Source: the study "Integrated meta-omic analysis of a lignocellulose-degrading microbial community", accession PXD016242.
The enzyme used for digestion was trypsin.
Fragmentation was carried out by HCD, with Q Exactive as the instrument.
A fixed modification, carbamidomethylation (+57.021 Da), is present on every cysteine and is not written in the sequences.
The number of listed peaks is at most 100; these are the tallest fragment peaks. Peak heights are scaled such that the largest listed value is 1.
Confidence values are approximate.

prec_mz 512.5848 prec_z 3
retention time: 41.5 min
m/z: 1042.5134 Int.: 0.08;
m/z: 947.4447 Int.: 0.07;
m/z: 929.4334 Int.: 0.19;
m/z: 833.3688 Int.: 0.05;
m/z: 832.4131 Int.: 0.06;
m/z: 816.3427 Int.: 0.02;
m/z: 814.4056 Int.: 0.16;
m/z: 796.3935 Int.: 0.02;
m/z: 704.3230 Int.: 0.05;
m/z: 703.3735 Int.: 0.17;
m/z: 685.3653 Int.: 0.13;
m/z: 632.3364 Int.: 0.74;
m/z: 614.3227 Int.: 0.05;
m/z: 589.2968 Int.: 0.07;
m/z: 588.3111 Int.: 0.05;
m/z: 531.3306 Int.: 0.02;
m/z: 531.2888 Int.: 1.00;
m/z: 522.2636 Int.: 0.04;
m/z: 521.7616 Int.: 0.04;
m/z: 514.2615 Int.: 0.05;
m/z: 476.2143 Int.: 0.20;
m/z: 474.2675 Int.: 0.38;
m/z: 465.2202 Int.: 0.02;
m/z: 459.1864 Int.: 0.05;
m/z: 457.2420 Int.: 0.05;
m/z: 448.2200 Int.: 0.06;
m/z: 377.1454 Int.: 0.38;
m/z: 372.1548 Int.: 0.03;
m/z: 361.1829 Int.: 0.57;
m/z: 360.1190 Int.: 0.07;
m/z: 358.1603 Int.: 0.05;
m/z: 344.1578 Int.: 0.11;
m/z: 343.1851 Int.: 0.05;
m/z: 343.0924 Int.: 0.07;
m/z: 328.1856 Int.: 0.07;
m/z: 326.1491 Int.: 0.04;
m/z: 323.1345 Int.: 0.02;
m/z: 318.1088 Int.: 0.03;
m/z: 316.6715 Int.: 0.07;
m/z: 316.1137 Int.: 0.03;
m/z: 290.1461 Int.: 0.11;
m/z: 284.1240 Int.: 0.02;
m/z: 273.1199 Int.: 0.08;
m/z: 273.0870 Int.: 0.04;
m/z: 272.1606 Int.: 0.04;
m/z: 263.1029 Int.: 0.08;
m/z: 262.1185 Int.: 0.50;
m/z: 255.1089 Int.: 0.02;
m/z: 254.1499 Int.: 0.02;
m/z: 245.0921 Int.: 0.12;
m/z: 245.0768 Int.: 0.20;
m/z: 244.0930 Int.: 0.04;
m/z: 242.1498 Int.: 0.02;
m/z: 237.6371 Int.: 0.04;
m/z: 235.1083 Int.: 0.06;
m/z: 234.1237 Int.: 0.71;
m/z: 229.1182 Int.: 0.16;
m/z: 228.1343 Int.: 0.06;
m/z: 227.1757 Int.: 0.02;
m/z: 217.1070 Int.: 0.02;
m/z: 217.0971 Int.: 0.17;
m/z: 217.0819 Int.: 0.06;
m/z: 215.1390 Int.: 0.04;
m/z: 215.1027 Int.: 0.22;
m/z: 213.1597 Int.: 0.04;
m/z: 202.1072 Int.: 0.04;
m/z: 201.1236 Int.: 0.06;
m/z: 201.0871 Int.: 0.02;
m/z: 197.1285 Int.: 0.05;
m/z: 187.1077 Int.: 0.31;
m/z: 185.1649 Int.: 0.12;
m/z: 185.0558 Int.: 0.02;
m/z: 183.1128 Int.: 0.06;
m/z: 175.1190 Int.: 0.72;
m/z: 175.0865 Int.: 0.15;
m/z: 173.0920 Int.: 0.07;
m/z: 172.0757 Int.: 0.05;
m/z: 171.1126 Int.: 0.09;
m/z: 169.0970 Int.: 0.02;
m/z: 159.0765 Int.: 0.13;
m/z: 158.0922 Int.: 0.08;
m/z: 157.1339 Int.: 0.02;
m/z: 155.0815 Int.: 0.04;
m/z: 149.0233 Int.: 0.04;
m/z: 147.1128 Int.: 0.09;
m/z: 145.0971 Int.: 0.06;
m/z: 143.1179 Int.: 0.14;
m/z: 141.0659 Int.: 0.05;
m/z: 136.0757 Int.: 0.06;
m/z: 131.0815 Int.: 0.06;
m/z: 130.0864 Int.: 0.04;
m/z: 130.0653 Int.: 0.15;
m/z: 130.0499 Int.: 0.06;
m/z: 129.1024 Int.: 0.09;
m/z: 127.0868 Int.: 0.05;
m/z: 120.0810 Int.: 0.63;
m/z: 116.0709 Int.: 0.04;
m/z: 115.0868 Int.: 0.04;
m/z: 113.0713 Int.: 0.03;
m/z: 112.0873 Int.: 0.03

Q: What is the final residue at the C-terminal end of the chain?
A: The residue is arginine (R).

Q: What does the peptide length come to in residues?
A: It contains 14 residues.

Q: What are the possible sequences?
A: NFDVLN[Deamidated]EATGLADR - secure

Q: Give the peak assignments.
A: {"imm R-NH3": 112.0873, "imm F": 120.0810, "internal-TG-CO": 131.0815, "internal-TG-H2O": 141.0659, "internal-GL-CO": 143.1179, "internal-AT-CO": 145.0971, "internal-AT-H2O": 155.0815, "y1-NH3+": 158.0922, "internal-TG": 159.0765, "internal-GL": 171.1126, "internal-AT": 173.0920, "y1+": 175.1190, "internal-VL-CO": 185.1649, "internal-DV-CO": 187.1077, "internal-EA": 201.0871, "internal-LN[Deamidated]-CO": 201.1236, "internal-VL": 213.1597, "internal-DV": 215.1027, "internal-N[Deamidated]E-CO": 217.0819, "internal-LN[Deamidated]": 229.1182, "a2+": 234.1237, "internal-FD-CO": 235.1083, "y4++": 237.6371, "internal-GLA": 242.1498, "internal-N[Deamidated]E": 245.0768, "b2-NH3+": 245.0921, "internal-TGL-H2O": 254.1499, "b2+": 262.1185, "internal-FD": 263.1029, "internal-TGL": 272.1606, "y2-NH3+": 273.1199, "y2+": 290.1461, "internal-N[Deamidated]EA": 316.1137, "y6++": 316.6715, "internal-DVL": 328.1856, "y7-H2O++": 343.1851, "y3-NH3+": 344.1578, "internal-LN[Deamidated]E": 358.1603, "b3-NH3+": 360.1190, "y3+": 361.1829, "b3+": 377.1454, "a4+": 448.2200, "y4-NH3+": 457.2420, "b4-NH3+": 459.1864, "y9-H2O++": 465.2202, "y4+": 474.2675, "b4+": 476.2143, "y5-NH3+": 514.2615, "y10-H2O++": 521.7616, "y10-H2O++ isotope": 522.2636, "y5+": 531.2888, "b5+": 589.2968, "y6-H2O+": 614.3227, "y6+": 632.3364, "y7-H2O+": 685.3653, "y7+": 703.3735, "b6+": 704.3230, "y8-H2O+": 814.4056, "b7-NH3+": 816.3427, "y8+": 832.4131, "b7+": 833.3688, "y9-H2O+": 929.4334, "y9+": 947.4447, "y10-H2O+": 1042.5134}

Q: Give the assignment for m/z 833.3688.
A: The peak at m/z 833.3688 is assigned to b7+, which represents the first 7 residues (NFDVLNE), charge 1+.

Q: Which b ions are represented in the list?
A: b2, b3, b4, b5, b6 and b7.

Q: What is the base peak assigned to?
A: The ion y5+ gives the peak at m/z 531.2888; it corresponds to the last 5 residues (GLADR), charge 1+.

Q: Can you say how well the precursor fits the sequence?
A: Theoretical m/z = 512.5827, thus error = +4.0 ppm.